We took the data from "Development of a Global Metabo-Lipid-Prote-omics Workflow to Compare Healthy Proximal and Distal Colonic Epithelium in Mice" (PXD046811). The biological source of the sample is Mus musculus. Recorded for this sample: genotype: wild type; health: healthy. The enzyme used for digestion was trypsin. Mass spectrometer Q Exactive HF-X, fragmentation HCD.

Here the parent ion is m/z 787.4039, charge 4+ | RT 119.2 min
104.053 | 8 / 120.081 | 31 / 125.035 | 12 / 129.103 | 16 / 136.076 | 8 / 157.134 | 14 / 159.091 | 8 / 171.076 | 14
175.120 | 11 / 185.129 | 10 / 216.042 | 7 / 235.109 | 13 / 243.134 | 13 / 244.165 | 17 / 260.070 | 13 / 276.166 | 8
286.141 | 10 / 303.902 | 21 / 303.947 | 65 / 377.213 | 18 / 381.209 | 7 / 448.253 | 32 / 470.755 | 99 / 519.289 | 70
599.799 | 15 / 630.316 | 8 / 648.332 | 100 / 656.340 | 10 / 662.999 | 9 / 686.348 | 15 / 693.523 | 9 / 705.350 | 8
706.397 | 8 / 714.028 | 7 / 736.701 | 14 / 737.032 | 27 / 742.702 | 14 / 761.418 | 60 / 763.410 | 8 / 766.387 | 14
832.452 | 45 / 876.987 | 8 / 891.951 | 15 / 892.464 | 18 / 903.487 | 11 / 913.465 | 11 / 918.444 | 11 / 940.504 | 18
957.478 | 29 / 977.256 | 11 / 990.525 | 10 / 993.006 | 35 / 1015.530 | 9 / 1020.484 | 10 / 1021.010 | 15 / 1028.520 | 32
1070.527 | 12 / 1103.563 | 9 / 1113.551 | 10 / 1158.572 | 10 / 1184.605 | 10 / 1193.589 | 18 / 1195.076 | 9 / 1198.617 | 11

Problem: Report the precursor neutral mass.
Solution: The expression (m/z − 1.00728) × 4 evaluates to 3145.586 Da.

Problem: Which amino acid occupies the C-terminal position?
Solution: R, arginine.

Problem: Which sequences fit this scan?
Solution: GLDIKQEELGDLVDKEMAATSAAIEAATTR, high, 99%

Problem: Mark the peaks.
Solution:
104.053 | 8 imm M / 120.081 | 31 none / 125.035 | 12 none / 129.103 | 16 none / 136.076 | 8 none / 157.134 | 14 internal-AI-CO / 159.091 | 8 none / 171.076 | 14 none
175.120 | 11 y1 / 185.129 | 10 internal-AI / 216.042 | 7 none / 235.109 | 13 none / 243.134 | 13 internal-EL / 244.165 | 17 none / 260.070 | 13 none / 276.166 | 8 y2
286.141 | 10 b3 / 303.902 | 21 none / 303.947 | 65 none / 377.213 | 18 y3 / 381.209 | 7 y7 2+ / 448.253 | 32 y4 / 470.755 | 99 none / 519.289 | 70 y5
599.799 | 15 b11 2+ / 630.316 | 8 y6-H2O / 648.332 | 100 y6 / 656.340 | 10 b12 2+ / 662.999 | 9 none / 686.348 | 15 none / 693.523 | 9 none / 705.350 | 8 none
706.397 | 8 none / 714.028 | 7 none / 736.701 | 14 none / 737.032 | 27 none / 742.702 | 14 none / 761.418 | 60 y7 / 763.410 | 8 none / 766.387 | 14 none
832.452 | 45 y8 / 876.987 | 8 none / 891.951 | 15 b16 2+ / 892.464 | 18 none / 903.487 | 11 y9 / 913.465 | 11 b8 / 918.444 | 11 y18 2+ / 940.504 | 18 none
957.478 | 29 b17 2+ / 977.256 | 11 none / 990.525 | 10 y10 / 993.006 | 35 b18 2+ / 1015.530 | 9 none / 1020.484 | 10 none / 1021.010 | 15 none / 1028.520 | 32 b19 2+
1070.527 | 12 b20-NH3 2+ / 1103.563 | 9 none / 1113.551 | 10 b21-H2O 2+ / 1158.572 | 10 none / 1184.605 | 10 b23-H2O 2+ / 1193.589 | 18 b23 2+ / 1195.076 | 9 none / 1198.617 | 11 b11

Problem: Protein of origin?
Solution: Huntingtin-interacting protein 1 (Hip1, Q8VD75), residues 763 to 792.

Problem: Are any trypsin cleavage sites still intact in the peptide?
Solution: No cut occurred after K5 and K15, so the count is 2.